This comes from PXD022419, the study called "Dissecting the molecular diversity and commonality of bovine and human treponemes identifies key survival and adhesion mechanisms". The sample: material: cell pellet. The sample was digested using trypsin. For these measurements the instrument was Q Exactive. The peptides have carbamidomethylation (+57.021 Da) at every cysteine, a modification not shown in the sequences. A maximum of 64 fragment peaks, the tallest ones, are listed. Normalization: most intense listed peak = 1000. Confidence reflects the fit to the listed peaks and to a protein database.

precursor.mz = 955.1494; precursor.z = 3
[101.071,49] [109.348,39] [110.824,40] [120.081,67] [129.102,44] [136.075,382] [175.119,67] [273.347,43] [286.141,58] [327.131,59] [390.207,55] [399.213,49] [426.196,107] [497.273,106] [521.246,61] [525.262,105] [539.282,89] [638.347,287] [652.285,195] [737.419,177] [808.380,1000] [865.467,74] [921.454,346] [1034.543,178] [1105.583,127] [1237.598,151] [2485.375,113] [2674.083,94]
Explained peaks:
175.12	y1+ +R
390.21	y3+ +NT
521.25	y4+ +M
652.29	y5+ +M
808.38	y7+ +GV
921.45	y8+ +L
1034.54	y9+ +L
1105.58	y10+ +A
426.20	b4+
525.26	b5+ +V
638.35	b6+ +L
737.42	b7+ +V
865.47	b8+ +Q
1237.60	b11+ +QED
539.28	internal PDNVL
101.07	immonium Q
136.08	immonium Y
Proposed sequence: VPDNVLVQQEDLTSGYALLGVMMNTR, 0.99
Calculated monoisotopic mass: 2862.4256 Da
Precursor mass error: +0.3 ppm
Neutral mass: 2862.426 Da